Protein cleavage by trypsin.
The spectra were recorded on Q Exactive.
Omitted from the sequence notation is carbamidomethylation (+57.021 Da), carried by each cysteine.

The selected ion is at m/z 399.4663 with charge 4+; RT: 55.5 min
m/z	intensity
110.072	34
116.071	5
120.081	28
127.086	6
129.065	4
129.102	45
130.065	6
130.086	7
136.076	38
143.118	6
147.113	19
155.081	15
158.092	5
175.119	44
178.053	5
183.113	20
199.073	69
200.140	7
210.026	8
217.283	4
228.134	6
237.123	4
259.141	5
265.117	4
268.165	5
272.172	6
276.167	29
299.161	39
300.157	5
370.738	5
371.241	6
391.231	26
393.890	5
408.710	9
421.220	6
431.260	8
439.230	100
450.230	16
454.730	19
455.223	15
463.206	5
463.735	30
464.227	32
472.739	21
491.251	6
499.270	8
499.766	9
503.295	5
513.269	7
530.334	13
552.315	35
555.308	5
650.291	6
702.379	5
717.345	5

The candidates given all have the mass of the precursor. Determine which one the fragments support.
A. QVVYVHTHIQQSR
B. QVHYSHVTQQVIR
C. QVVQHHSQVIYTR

C, peptide QVVQHHSQVIYTR.

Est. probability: 99%
Fragment annotation: 175.119 is y1, 276.167 is y2, 439.230 is y3, 552.315 is y4, 228.134 is b2, 408.710 is b7^2, 472.739 is b8^2, 158.092 is y1-NH3, 259.141 is y2-NH3, 421.220 is y3-H2O, 463.735 is b8-H2O^2, 464.227 is b8-NH3^2, 513.269 is b9-H2O^2, 200.140 is a2, 237.123 is internal YT-CO, 265.117 is internal YT, 110.072 is Imm-H, 136.076 is Imm-Y